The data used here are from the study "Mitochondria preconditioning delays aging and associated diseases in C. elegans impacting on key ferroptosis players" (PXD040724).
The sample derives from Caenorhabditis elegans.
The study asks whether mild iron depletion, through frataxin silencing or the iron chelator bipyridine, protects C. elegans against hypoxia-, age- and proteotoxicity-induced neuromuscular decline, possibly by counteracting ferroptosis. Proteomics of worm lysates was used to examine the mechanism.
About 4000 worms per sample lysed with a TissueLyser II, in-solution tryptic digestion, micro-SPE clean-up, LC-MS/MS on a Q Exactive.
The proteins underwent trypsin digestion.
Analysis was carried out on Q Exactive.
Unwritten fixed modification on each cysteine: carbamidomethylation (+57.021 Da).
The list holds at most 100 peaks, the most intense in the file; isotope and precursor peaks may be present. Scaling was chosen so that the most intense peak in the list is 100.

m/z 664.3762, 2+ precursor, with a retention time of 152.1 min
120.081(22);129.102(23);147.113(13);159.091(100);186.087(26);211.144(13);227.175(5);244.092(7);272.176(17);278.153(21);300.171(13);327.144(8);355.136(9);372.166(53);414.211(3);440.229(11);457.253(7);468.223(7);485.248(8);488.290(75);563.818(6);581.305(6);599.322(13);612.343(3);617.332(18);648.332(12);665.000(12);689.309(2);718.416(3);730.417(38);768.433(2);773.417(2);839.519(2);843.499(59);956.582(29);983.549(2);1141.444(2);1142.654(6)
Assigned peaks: 147.113 [y(1) +K]; 278.153 [y(2) +M]; 488.290 [y(4) +PI]; 617.332 [y(5) +E]; 730.417 [y(6) +L]; 843.499 [y(7) +L]; 956.582 [y(8) +L]; 1142.654 [y(9) +W]; 186.087 [b(2) +AN]; 372.166 [b(3) +W]; 485.248 [b(4) +L]; 129.102 [y(1)-18]; 599.322 [y(5)-18]; 355.136 [b(3)-17]; 468.223 [b(4)-17]; 581.305 [b(5)-17]; 457.253 [a(4)]; 211.144 [int PI]; 227.175 [int LL]; 272.176 [int WL-28]; 300.171 [int WL]; 414.211 [int NWL]; 159.091 [W immonium]
Top hit: ANWLLLEPIMK - 0.99
Theoretical neutral mass: 1326.7370 Da
Bond coverage: 8 of 10
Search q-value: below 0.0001
Protein: Elongation factor G, mitochondrial (gfm-1, Q9XV52)
Location: 638-648
Organism: Caenorhabditis elegans
Precursor neutral mass: 1326.738 Da
Order taken from the database: A1-N2, P8-I9